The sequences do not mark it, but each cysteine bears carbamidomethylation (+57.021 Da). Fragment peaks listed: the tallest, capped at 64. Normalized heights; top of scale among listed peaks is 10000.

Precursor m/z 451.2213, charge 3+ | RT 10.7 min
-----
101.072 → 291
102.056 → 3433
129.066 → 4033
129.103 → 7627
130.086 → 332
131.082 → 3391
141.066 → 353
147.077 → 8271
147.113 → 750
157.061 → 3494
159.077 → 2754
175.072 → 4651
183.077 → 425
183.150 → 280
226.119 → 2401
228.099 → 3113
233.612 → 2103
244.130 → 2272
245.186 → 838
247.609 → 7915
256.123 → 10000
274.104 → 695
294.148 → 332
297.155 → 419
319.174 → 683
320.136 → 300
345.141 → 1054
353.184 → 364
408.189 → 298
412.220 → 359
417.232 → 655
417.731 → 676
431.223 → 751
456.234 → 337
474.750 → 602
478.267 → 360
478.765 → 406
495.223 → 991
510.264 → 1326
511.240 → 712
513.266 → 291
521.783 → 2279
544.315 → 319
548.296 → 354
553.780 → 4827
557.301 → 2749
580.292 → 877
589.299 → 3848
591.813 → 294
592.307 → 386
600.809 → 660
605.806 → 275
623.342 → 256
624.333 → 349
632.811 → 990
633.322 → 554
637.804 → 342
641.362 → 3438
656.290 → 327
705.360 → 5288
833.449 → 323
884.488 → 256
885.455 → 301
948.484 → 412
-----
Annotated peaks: 147.11 (y1 +K), 294.15 (y2 +M(+15.99)), 408.19 (y3 +N), 495.22 (y4 +S), 705.36 (y6 +PL), 353.18 (y6++), 833.45 (y7 +K), 417.23 (y7++), 948.48 (y8 +D), 474.75 (y8++), 510.26 (y9++ +A), 553.78 (y10++ +S), 589.30 (y11++ +A), 632.81 (y12++ +S), 175.07 (b2 +SS), 129.10 (y1-H2O), 130.09 (y1-NH3), 431.22 (y4-CH4SO), 641.36 (y6-CH4SO), 884.49 (y8-CH4SO), 478.27 (y9-CH4SO++), 521.78 (y10-CH4SO++), 557.30 (y11-CH4SO++), 580.29 (y11-H2O++), 157.06 (b2-H2O), 228.10 (b3-H2O), 147.08 (a2), 274.10 (int(SAD)), 345.14 (int(ASAD)), 412.22 (int(ADKP)), 417.73 (y7++ isotope), 478.77 (y9-CH4SO++ isotope)
Suggested sequence: SSASADKPLSNM(+15.99)K
Certainty: almost certain
Mods: oxidation on M12; Molecular formula: C54H94N16O22S; Calculated mass: 1350.6449 Da; Error: -2.1 ppm; Share of listed intensity explained: 57%; Protein match: Poly [ADP-ribose] polymerase 1 (PARP1, P09874); Residues: 382-394; Protein's organism: Homo sapiens

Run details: The sample was sourced from Homo sapiens. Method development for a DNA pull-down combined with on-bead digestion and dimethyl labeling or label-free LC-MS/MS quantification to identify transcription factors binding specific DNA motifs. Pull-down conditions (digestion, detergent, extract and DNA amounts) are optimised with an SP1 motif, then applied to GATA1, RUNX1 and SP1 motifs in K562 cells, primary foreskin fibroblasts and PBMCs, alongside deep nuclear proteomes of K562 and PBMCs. Recorded for this sample: treatment: SP1 motif DNA; method: label-free. Spectra were acquired by HCD fragmentation.